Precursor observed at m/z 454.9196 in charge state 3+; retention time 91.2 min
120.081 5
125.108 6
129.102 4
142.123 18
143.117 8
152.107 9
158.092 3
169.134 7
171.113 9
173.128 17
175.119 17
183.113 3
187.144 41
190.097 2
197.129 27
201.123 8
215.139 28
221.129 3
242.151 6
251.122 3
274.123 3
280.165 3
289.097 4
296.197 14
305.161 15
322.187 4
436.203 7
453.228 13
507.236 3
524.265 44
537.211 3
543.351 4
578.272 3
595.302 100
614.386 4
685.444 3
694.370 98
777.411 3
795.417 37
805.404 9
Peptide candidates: {"TFC(+57.02)QLVAPTVVK": "90%"}
Mods: carbamidomethylation on C3 | Chemical formula: C62H103N15O17S | Monoisotopic mass: 1361.7377 Da | Error: -0.5 ppm | Intensity explained: 11% | Cleavages seen: 4 of 11 | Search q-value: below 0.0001 | Measured neutral mass: 1361.737 Da | Stretches of unproven order: T1-Q4, L5-V6, P8-T9, V10-K12
Fragment annotation:
y(3)²⁺	173.13
y(5)	543.35
y(6)	614.39
b(4)	537.21
y(1)-H2O	129.10
y(4)-NH3²⁺	215.14
a(2)	221.13
immonium F	120.08

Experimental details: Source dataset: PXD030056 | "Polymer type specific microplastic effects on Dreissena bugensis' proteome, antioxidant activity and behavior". The sample is from Dreissena rostriformis bugensis. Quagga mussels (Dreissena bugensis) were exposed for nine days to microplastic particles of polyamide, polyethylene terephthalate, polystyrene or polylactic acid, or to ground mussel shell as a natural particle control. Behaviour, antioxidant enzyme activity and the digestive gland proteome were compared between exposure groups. Sample details: material: digestive gland. Proteolytic enzyme: trypsin. Spectra were acquired on Q Exactive HF-X.